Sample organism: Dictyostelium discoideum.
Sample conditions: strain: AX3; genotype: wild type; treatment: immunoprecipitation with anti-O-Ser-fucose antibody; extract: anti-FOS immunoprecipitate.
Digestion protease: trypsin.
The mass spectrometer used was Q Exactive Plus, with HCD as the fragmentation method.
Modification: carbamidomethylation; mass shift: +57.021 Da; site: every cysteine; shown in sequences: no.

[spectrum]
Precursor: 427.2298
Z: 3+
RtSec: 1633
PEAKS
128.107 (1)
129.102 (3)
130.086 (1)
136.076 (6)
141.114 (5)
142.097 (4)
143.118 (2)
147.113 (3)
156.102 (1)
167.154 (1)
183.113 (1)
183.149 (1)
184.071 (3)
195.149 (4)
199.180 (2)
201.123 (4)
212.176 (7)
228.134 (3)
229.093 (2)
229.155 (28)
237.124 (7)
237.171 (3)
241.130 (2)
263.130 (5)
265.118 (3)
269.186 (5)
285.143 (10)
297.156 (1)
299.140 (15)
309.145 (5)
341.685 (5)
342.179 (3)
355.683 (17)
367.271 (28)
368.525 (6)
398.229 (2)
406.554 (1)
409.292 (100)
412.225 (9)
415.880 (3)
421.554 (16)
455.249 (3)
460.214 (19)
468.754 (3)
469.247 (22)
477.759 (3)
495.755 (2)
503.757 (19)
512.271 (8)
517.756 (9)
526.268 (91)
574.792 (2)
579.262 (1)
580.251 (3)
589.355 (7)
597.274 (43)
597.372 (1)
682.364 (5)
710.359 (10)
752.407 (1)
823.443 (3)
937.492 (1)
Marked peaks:
m/z 228.134: internal-LN
m/z 229.093: internal-NN
m/z 229.155: y2
m/z 241.130: b2-NH3
m/z 299.140: b5^2
m/z 342.179: internal-LNN
m/z 355.683: b6^2
m/z 412.225: b7^2
m/z 421.554: parent-NH3^3
m/z 460.214: b4
m/z 469.247: b8^2
m/z 517.756: b9-NH3^2
m/z 526.268: b9^2
m/z 574.792: b10^2
m/z 579.262: b5-H2O
m/z 580.251: b5-NH3
m/z 597.274: b5
m/z 682.364: a6
m/z 710.359: b6
m/z 823.443: b7
m/z 937.492: b8
Leading candidate: TRSDHILNNPL (0.99)
Mods: none; Formula: C54H90N18O18; Precursor error: -0.4 ppm; Species: Dictyostelium discoideum; Precursor neutral mass: 1278.668 Da